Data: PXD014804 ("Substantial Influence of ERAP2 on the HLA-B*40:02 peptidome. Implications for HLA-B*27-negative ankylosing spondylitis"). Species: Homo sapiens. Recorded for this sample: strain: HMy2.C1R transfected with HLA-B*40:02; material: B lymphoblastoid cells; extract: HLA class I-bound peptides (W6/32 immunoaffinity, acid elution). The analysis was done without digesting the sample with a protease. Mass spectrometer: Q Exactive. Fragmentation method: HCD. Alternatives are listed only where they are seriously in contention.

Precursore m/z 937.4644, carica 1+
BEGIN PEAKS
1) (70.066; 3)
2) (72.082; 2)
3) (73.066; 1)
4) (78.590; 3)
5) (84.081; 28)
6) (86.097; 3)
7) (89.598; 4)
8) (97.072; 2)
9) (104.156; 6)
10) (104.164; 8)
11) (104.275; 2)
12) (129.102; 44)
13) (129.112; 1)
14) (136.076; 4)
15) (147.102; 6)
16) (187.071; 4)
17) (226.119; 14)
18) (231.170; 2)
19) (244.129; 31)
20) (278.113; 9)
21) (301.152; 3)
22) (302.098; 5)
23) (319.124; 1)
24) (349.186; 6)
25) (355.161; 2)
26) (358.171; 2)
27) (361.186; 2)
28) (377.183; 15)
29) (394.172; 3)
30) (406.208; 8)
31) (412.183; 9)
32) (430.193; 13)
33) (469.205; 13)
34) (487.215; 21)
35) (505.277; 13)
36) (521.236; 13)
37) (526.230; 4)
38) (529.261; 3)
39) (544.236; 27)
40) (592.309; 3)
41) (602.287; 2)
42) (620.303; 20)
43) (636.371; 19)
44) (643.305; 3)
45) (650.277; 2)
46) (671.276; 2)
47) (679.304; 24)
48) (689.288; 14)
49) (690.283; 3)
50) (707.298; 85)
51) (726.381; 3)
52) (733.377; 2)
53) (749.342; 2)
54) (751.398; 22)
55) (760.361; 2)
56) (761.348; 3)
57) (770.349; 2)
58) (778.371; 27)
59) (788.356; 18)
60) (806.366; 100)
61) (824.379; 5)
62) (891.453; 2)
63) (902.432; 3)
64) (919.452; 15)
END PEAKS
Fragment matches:
m/z 231.170: y2
m/z 636.371: y6
m/z 751.398: y7
m/z 187.071: b2
m/z 302.098: b3
m/z 430.193: b4
m/z 487.215: b5
m/z 544.236: b6
m/z 707.298: b7
m/z 806.366: b8
m/z 412.183: b4-H2O
m/z 469.205: b5-H2O
m/z 526.230: b6-H2O
m/z 689.288: b7-H2O
m/z 788.356: b8-H2O
m/z 679.304: a7
m/z 778.371: a8
m/z 919.452: p-H2O
m/z 244.129: int DK
m/z 278.113: int GGY
m/z 301.152: int DKG
m/z 358.171: int DKGG
m/z 377.183: int GGYV
m/z 406.208: int KGGY
m/z 72.082: Imm-V
m/z 84.081: Imm-K-NH3
m/z 86.097: Imm-L/I
m/z 136.076: Imm-Y
Top hit: GEDKGGYVI
How sure: near certain
Next best: none
Modifications: none
Molecular formula: C41H64N10O15
Error: +2.0 ppm
Share of listed intensity explained: 73%
Cleavages seen: 7 of 8
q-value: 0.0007
Source protein: Phenylalanine--tRNA ligase beta subunit (FARSB, Q9NSD9)
Protein's organism: Homo sapiens
Residues whose order the peaks leave open: G1-E2